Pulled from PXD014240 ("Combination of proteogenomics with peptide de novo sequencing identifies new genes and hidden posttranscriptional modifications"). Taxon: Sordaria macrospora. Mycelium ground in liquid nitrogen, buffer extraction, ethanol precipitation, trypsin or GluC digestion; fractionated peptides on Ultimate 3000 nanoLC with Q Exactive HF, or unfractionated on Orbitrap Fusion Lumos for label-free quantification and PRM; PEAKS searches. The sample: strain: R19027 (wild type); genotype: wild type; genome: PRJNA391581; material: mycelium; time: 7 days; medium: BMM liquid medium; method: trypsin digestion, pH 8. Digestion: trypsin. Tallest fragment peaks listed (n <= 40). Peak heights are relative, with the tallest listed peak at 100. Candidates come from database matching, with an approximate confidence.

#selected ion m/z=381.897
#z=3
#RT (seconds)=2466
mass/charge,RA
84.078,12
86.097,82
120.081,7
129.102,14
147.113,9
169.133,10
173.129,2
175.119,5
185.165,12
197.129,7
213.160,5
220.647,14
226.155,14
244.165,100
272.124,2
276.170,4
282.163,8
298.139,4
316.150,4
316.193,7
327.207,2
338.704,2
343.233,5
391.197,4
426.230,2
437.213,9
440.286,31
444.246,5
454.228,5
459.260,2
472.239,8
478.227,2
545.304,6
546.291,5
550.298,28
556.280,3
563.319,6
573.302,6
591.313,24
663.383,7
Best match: FKDSLLPVPK
Assignment confidence: very high, 99%
Runners-up: none found
Mods: none
Molecular formula: C55H90N12O14
Share of listed intensity explained: 73%
Cleavages seen: 8 of 9
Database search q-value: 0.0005
Protein match: UTP--glucose-1-phosphate uridylyltransferase (SMACR_04810, A0A8S8ZWD4)
Residues: 213-222
Species: Sordaria macrospora
Neutral mass: 1142.669 Da
Order not shown by the fragments: F1-K2
Marked peaks:
* 86.097 = Imm-L/I
* 120.081 = Imm-F
* 129.102 = y1-H2O
* 147.113 = y1
* 169.133 = internal PV-CO
* 197.129 = internal PV
* 220.647 = y4++
* 226.155 = y2-H2O
* 244.165 = y2
* 276.170 = b2
* 298.139 = internal DSL-H2O
* 316.150 = internal DSL
* 343.233 = y3
* 391.197 = b3
* 440.286 = y4
* 444.246 = internal KDSL
* 478.227 = b4
* 563.319 = a5
* 573.302 = b5-H2O
* 591.313 = b5